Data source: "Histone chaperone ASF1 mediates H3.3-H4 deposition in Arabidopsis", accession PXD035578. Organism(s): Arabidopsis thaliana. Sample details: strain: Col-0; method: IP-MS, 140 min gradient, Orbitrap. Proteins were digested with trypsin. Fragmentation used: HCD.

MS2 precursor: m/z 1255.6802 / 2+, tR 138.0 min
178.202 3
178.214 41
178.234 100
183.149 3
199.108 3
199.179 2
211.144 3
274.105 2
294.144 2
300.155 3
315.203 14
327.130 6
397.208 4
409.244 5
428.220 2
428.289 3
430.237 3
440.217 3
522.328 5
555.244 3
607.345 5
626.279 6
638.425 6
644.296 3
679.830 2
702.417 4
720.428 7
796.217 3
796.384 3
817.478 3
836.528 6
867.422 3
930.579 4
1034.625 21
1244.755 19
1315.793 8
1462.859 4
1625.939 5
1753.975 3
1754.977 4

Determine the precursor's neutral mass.
The expression (m/z − 1.00728) × 2 evaluates to 2509.346 Da.

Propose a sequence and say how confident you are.
EGSAIDALGAYFAPIPTPTPIIPAK (prob. 0.99)

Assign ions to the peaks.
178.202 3 unassigned
178.214 41 unassigned
178.234 100 unassigned
183.149 3 unassigned
199.108 3 unassigned
199.179 2 unassigned
211.144 3 unassigned
274.105 2 b3
294.144 2 unassigned
300.155 3 int AID
315.203 14 y3
327.130 6 b4-H2O
397.208 4 int PTPT
409.244 5 int PIPT
428.220 2 unassigned
428.289 3 y4
430.237 3 unassigned
440.217 3 b5-H2O
522.328 5 int PTPII
555.244 3 b6-H2O
607.345 5 int PIPTPT
626.279 6 b7-H2O
638.425 6 y6
644.296 3 b7
679.830 2 unassigned
702.417 4 unassigned
720.428 7 unassigned
796.217 3 unassigned
796.384 3 b9-H2O
817.478 3 unassigned
836.528 6 y8
867.422 3 b10-H2O
930.579 4 unassigned
1034.625 21 y10
1244.755 19 y12
1315.793 8 y13
1462.859 4 y14
1625.939 5 y15
1753.975 3 y17
1754.977 4 y17 iso1

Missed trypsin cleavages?
No site was missed.

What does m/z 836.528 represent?
For m/z 836.528, the assignment is y8: the last 8 residues (PTPIIPAK), charge 1+.

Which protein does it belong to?
Jacalin-related lectin 23 (JAL23, O80948), residues 289 to 313 (not unique: other genes encoding it, 2).

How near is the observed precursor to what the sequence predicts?
Computed m/z 1255.6807, giving -0.4 ppm error.